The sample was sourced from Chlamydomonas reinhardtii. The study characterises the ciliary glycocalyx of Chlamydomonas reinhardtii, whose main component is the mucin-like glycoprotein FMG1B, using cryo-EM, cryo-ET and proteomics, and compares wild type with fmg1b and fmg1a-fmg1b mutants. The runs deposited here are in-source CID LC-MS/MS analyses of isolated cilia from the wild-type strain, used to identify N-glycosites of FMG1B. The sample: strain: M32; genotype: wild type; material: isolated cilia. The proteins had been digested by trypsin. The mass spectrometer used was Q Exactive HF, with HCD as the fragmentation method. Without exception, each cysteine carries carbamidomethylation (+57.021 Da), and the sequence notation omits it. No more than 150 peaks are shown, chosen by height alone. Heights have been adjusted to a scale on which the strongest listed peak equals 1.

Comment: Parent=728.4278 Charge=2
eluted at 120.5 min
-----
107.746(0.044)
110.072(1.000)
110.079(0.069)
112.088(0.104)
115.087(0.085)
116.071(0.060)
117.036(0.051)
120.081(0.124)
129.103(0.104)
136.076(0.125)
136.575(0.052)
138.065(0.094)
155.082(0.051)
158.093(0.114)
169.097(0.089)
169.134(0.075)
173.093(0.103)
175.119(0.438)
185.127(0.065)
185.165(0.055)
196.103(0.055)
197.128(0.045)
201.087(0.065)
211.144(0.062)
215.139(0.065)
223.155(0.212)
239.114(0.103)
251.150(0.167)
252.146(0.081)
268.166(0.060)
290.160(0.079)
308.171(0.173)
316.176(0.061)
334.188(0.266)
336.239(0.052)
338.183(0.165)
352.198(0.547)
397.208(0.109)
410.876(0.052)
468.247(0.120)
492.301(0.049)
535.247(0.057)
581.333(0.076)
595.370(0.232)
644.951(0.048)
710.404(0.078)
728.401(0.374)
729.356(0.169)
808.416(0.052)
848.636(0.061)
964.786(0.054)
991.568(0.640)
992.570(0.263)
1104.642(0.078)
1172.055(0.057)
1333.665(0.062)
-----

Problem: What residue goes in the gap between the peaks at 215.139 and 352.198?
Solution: The residue mass of histidine (H) is 137.059, which matches the gap of 137.059.

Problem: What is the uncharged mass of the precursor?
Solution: Taking the proton mass 1.00728 off the m/z and then multiplying by 2 gives 1454.841 Da.

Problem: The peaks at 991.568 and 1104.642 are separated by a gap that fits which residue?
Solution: The interval measures 113.074 and matches leucine or isoleucine (L/I), residue mass 113.084.

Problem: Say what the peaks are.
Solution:
175.119,y1 +R
595.370,y5
991.568,y9
1104.642,y10 +L
215.139,b2 +LT
352.198,b3 +H
158.093,y1-NH3
197.128,b2-H2O
334.188,b3-H2O
169.097,int. PA
185.127,int. AL
211.144,int. LP
223.155,int. HL-CO
239.114,int. TH
251.150,int. HL
397.208,int. PALD
468.247,int. PALDA
581.333,int. PALDAL
110.072,imm. H
112.088,imm. R-NH3
992.570,y9 iso1

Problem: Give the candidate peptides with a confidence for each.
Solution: LTHLPALDALVHR (prob. 99%)

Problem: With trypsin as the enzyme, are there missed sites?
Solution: No missed cleavages.

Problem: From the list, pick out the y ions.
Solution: y1, y5, y9 and y10.

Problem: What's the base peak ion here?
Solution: Peak at m/z 110.072, assigned imm. H: the immonium ion of histidine.

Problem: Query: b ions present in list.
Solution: b2 and b3.